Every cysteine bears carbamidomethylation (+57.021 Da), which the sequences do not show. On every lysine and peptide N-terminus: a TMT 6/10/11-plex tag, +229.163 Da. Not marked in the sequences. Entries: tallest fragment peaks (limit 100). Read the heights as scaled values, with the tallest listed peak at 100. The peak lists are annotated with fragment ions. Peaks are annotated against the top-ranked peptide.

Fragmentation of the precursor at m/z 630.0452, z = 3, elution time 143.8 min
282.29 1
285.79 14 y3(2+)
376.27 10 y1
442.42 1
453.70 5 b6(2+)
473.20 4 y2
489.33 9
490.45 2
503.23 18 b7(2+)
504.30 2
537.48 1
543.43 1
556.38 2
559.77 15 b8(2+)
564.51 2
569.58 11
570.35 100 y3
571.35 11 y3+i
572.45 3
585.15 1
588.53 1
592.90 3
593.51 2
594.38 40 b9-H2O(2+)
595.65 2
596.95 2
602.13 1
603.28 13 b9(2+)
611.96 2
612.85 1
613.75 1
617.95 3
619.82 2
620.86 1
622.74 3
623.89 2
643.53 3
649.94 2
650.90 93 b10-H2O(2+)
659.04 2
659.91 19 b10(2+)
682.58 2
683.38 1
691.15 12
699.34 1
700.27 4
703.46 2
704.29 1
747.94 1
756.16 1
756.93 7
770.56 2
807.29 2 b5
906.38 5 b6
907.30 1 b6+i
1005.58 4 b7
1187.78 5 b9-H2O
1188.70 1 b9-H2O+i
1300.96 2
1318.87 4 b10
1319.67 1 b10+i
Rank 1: EVSFDVVLSLPPK - confident, 99%
Share of listed intensity explained: 78%; Bond coverage: 8 of 12; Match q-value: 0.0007; Protein's organism: Paratrimastix pyriformis; Residues whose order the peaks leave open: E1-D5

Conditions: The sample under study is from Paratrimastix pyriformis. The sample: material: cells; tmt channels: differential centrifugation subcellular fractions (LOPIT). The digest was prepared with trypsin. Instrument: Orbitrap Fusion; fragmentation: CID. The fragment scans are low resolution (about ±0.5 m/z).